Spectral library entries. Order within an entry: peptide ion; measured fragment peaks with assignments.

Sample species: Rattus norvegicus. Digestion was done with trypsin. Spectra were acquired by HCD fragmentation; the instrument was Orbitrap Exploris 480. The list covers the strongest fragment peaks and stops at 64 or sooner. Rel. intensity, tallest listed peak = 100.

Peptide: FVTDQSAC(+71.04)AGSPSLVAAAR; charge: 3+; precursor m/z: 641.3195
• (120.080 22.0) [imm F]
• (129.103 3.4)
• (130.032 3.5)
• (136.075 7.1)
• (147.058 11.1)
• (157.097 4.2) [int SP-28]
• (175.120 7.2) [y1]
• (185.091 7.2) [int SP]
• (218.096 3.4) [int AC(+71.04)-28]
• (219.149 28.0) [a2]
• (230.082 2.9)
• (244.092 2.3) [int DQ]
• (246.091 2.8) [int AC(+71.04)]
• (246.156 3.2) [y2]
• (247.144 13.0) [b2]
• (280.166 4.1) [int PSL-18]
• (298.175 3.1) [int PSL]
• (317.193 5.6) [y3]
• (345.141 5.7) [int TDQ]
• (384.154 3.5)
• (387.202 2.7)
• (388.231 29.0) [y4]
• (390.144 2.4) [int C(+71.04)AGS]
• (392.737 18.0) [y8^2]
• (397.243 3.0) [int PSLV]
• (409.689 4.8)
• (410.183 2.3)
• (414.162 3.0)
• (432.173 2.5) [int TDQS]
• (445.206 3.5) [b4-18]
• (451.269 4.5)
• (487.298 36.2) [y5]
• (503.210 3.2)
• (522.305 10.5)
• (577.313 4.0)
• (591.281 4.7) [b5]
• (600.383 22.8) [y6]
• (635.387 5.0)
• (643.268 2.8)
• (660.297 4.1) [b6-18]
• (678.307 4.2) [b6]
• (687.415 37.0) [y7]
• (697.399 2.6)
• (731.334 5.3) [b7-18]
• (732.326 2.6) [b7-17]
• (749.350 6.3) [b7]
• (750.341 2.8)
• (766.453 4.5) [y8-18]
• (767.447 3.9) [y8-17]
• (784.467 100.0) [y8]
• (795.408 3.1)
• (800.365 3.2)
• (818.372 7.2)
• (871.504 10.7) [y9]
• (910.511 10.7) [y10-18]
• (928.523 31.7) [y10]
• (970.466 4.7)
• (971.477 5.5)
• (981.542 8.2) [y11-18]
• (999.560 14.2) [y11]
• (1120.464 3.0) [b11-18]
• (1155.603 5.0) [y12-18]
• (1173.598 6.3) [y12]
• (1244.652 2.4) [y13]
Reliability: 0.90